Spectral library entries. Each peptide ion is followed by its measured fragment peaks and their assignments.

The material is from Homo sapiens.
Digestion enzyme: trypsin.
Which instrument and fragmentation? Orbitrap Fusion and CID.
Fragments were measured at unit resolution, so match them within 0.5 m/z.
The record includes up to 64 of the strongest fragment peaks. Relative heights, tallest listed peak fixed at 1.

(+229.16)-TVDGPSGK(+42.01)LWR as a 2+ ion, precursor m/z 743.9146
BEGIN PEAKS
230.3 <0.02>
287.2 <0.01>
303.3 <0.02> a1
331.2 <0.05> b1
344.1 <0.02>
402.2 <0.01>
430.3 <0.05> b2
447.4 <0.01>
473.3 <0.02>
474.3 <0.01>
501.3 <0.01>
527.3 <0.02> b3-H2O
544.2 <0.02>
545.2 <0.81> b3
546.3 <0.02> b3 13C
602.2 <0.03>
656.7 <0.02>
701.4 <0.01>
721.8 <0.04>
722.9 <0.02>
734.9 <0.09> prec-H2O²⁺
786.4 <0.01> b6
842.4 <0.01>
860.5 <0.03>
885.6 <0.04> y7
924.5 <0.02> y8-H2O
925.4 <0.01>
941.8 <0.02>
942.6 <1.00> y8
1013.6 <0.05> b8
1057.6 <0.08> y9
1126.6 <0.07> b9
1156.6 <0.06> y10
1257.6 <0.03>
1312.9 <0.03> b10
1328.7 <0.02>
1329.7 <0.04>
1330.8 <0.05>
1331.8 <0.03>
1332.8 <0.03>
END PEAKS
Confidence in the match: 99%

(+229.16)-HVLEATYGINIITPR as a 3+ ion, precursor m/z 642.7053
BEGIN PEAKS
230.3 <0.01>
272.2 <0.05> y2
329.3 <0.03>
373.2 <0.26> y3
374.2 <0.05> y3 13C
376.2 <0.01>
393.2 <0.02>
431.9 <0.04>
441.1 <0.01>
473.3 <0.02>
486.3 <0.06> y4
487.4 <0.01> y4 13C
489.3 <0.01>
495.3 <0.02>
513.5 <0.07>
550.9 <0.06> b8²⁺
591.3 <0.01>
593.4 <0.02>
594.9 <0.01>
597.9 <0.01>
598.7 <0.01>
599.3 <0.02>
600.7 <0.01>
607.6 <0.05> b9²⁺
608.5 <0.03>
610.6 <0.07>
612.3 <0.01>
613.4 <0.02>
615.2 <0.01>
615.9 <0.01>
617.0 <0.02>
618.2 <0.01>
619.4 <0.02>
621.7 <0.03>
622.7 <0.02>
623.9 <0.02>
625.2 <0.02>
626.3 <0.02>
627.1 <0.02>
627.8 <0.01>
628.6 <0.01>
630.0 <0.03>
631.2 <0.06>
633.9 <0.03>
634.6 <0.01>
659.0 <0.01>
664.6 <0.05> b10²⁺
693.5 <0.02>
707.1 <0.01>
713.1 <0.05>
720.1 <0.02>
720.8 <0.10> b11²⁺
721.5 <0.15>
764.1 <0.01>
768.9 <0.02>
777.8 <1.00> b12²⁺
804.9 <0.01>
819.3 <0.03>
828.0 <0.13> b13²⁺
828.7 <0.14>
841.3 <0.01>
844.5 <0.01>
883.9 <0.04>
893.6 <0.05>
END PEAKS
Confidence in the match: 99%

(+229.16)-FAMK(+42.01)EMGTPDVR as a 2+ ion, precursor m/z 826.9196
BEGIN PEAKS
274.2 <0.39> y2
377.3 <0.07> b1
448.3 <0.07> b2
579.2 <0.07>
632.9 <0.04>
644.3 <0.06>
659.7 <0.05>
681.8 <0.04>
687.2 <0.05>
705.0 <0.04>
711.7 <0.05>
712.4 <0.05>
716.5 <0.04>
718.4 <0.05>
719.0 <0.07>
719.7 <0.08>
744.9 <0.03>
749.3 <0.12> b4
755.2 <0.25>
765.0 <0.04>
772.9 <0.08>
773.6 <0.05>
775.4 <0.16> y7
777.5 <0.04>
783.9 <0.08>
786.8 <0.05>
791.0 <0.04>
793.9 <0.06>
794.8 <0.11>
795.9 <0.06>
801.1 <0.04>
803.0 <0.07>
805.0 <0.19>
805.9 <0.11>
807.5 <0.05>
809.0 <0.16>
810.5 <0.05>
811.2 <0.06>
811.8 <0.03>
815.0 <0.05>
815.8 <0.05>
818.0 <0.19> prec-H2O²⁺
878.5 <0.19> b5
904.5 <0.06> y8
968.3 <0.05>
974.4 <0.11>
976.3 <0.09>
1009.6 <0.11> b6
1066.8 <0.10> b7
1074.6 <0.05> y9
1123.7 <0.05>
1149.9 <0.04>
1167.8 <0.19> b8
1205.7 <0.07> y10
1276.8 <0.14> y11
1335.9 <0.03>
1361.8 <0.05> b10-H2O
1379.9 <1.00> b10
1423.9 <0.05>
1478.9 <0.06> b11
1495.8 <0.04>
1496.8 <0.03>
1497.9 <0.06>
1498.8 <0.07>
END PEAKS
Confidence in the match: 99%